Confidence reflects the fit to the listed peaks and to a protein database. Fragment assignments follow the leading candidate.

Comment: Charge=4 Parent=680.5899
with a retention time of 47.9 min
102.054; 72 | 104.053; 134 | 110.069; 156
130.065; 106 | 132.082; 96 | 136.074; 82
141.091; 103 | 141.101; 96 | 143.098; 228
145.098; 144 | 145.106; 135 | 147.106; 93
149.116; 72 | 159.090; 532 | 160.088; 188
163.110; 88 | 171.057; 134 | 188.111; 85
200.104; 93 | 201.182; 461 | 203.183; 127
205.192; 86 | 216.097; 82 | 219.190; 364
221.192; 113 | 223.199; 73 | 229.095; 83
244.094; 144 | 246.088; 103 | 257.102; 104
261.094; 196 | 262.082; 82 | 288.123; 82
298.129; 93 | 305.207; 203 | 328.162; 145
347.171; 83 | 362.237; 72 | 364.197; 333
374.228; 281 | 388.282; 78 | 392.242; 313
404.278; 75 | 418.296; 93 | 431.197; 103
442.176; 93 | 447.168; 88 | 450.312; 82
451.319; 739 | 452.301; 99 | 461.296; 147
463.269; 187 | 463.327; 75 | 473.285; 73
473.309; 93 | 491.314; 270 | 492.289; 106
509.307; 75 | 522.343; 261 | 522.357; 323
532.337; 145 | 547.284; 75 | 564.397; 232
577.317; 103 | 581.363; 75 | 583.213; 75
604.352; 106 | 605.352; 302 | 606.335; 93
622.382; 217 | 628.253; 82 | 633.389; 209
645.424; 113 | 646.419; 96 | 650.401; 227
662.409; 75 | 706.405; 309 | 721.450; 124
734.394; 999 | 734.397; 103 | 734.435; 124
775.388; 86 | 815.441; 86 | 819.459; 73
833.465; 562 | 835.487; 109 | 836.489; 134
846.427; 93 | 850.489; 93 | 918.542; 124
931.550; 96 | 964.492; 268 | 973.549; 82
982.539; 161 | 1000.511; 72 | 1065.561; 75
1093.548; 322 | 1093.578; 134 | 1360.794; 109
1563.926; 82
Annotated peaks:
451.319: y1
522.357: y2
650.401: y3
721.450: y4
835.487: y5
982.539: y6
392.242: b1
491.314: b2
605.352: b3
734.397: b4
833.465: b5
964.492: b6
1093.548: b7
633.389: y3-17
473.309: b2-18
815.441: b5-18
463.327: a2
706.405: a4
328.162: internal-NNV
447.168: internal-MEW
102.054: imm. E
104.053: imm. M
159.090: imm. W
Plausible peptides:
1. (+304.21)-SVNEVMEWMNNVM(+15.99)NAQAK(+304.21) | 0.75
2. (+304.21)-SVNEVMEWM(+15.99)NNVMNAQAK(+304.21) | 0.20
These differ only in where the modification sits.
Measured neutral mass: 2718.330 Da

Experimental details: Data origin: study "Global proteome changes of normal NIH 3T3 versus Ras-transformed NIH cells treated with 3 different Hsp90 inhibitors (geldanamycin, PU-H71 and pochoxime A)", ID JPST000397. The origin of the sample is Mus musculus. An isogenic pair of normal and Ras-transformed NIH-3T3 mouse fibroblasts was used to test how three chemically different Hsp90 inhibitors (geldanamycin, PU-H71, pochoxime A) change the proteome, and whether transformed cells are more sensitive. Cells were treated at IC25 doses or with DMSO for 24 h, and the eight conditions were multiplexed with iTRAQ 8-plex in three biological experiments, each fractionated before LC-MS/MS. Digest: trypsin. Spectrometer: TripleTOF 5600.